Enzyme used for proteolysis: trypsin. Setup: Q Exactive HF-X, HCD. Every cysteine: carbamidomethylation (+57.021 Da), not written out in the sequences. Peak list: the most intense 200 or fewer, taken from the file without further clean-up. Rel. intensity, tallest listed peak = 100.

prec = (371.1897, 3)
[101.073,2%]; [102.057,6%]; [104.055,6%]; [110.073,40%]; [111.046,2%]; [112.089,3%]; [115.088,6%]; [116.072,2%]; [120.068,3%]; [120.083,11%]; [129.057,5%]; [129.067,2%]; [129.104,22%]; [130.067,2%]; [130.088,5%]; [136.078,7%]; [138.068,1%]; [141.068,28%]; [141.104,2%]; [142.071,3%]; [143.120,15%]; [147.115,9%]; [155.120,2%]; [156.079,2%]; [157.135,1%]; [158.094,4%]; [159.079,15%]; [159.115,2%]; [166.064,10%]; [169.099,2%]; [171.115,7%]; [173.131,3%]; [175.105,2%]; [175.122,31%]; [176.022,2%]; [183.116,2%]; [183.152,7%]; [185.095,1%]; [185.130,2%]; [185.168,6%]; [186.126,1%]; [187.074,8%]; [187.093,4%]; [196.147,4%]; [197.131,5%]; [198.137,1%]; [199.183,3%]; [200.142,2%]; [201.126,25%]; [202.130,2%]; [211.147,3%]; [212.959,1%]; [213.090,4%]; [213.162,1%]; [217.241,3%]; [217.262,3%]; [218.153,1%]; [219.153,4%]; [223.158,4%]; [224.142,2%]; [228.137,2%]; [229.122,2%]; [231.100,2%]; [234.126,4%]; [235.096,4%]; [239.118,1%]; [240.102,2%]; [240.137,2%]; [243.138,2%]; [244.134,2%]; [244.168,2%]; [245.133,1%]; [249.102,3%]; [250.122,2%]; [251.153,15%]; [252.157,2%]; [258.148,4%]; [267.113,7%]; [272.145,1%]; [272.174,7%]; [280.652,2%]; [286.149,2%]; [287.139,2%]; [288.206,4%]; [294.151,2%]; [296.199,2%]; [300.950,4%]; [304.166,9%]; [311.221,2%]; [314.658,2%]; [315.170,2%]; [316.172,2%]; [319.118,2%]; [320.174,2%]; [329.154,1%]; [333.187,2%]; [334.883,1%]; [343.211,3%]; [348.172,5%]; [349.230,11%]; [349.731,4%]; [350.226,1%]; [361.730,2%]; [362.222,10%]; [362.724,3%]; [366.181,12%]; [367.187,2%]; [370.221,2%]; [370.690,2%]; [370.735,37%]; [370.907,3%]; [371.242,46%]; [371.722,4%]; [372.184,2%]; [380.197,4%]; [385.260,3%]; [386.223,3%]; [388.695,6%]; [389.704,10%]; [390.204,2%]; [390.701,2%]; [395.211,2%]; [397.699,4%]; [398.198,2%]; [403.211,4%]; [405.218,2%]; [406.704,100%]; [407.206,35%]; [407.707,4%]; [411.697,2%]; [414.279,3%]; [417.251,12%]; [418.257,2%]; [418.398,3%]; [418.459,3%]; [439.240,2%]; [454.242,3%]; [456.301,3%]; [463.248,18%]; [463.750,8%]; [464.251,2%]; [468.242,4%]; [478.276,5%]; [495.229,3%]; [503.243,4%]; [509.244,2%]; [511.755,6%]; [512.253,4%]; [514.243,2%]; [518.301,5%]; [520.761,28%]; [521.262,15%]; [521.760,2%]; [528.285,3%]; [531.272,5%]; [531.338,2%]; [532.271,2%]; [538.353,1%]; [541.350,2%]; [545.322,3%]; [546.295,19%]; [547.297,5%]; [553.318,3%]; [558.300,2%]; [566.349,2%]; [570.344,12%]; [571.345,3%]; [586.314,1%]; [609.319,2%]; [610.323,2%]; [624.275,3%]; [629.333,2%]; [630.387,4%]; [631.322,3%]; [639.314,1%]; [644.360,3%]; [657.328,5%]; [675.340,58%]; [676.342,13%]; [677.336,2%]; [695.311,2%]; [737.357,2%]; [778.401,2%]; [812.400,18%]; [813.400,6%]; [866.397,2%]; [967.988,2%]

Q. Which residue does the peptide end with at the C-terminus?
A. Arginine (R).

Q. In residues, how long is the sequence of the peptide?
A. The peptide is 9 residues long.

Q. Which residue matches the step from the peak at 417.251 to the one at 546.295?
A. The peaks are 129.044 apart, matching glutamate (E) with residue mass 129.043.

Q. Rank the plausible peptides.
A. ADIHEELER
ID confidence: 99%

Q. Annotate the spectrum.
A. {"102.057": "E immonium", "110.073": "H immonium", "112.089": "R-17 immonium", "158.094": "y1-17", "159.079": "a2", "175.122": "y1", "187.074": "b2", "201.126": "int. DI-28", "202.130": "int. DI-28 iso1", "223.158": "int. IH-28", "229.122": "int. DI", "239.118": "int. HE-28", "243.138": "int. EL", "249.102": "int. HE-18", "251.153": "int. IH", "252.157": "int. IH iso1", "267.113": "int. HE", "287.139": "y2-17", "304.166": "y2", "366.181": "int. DIH", "367.187": "int. DIH iso1", "372.184": "int. EEL", "380.197": "int. IHE", "397.699": "y6-18^2", "398.198": "y6-18^2 iso1", "406.704": "y6^2", "407.206": "y6^2 iso1", "407.707": "y6^2 iso2", "417.251": "y3", "418.257": "y3 iso1", "454.242": "y7-18^2", "463.248": "y7^2", "463.750": "y7^2 iso1", "464.251": "y7^2 iso2", "495.229": "int. DIHE", "509.244": "int. IHEE", "511.755": "y8-18^2", "512.253": "y8-18^2 iso1", "520.761": "y8^2", "521.262": "y8^2 iso1", "521.760": "y8^2 iso2", "528.285": "y4-18", "546.295": "y4", "547.297": "y4 iso1", "657.328": "y5-18", "675.340": "y5", "676.342": "y5 iso1", "695.311": "b6", "812.400": "y6", "813.400": "y6 iso1"}

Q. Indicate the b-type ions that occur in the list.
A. b2 and b6.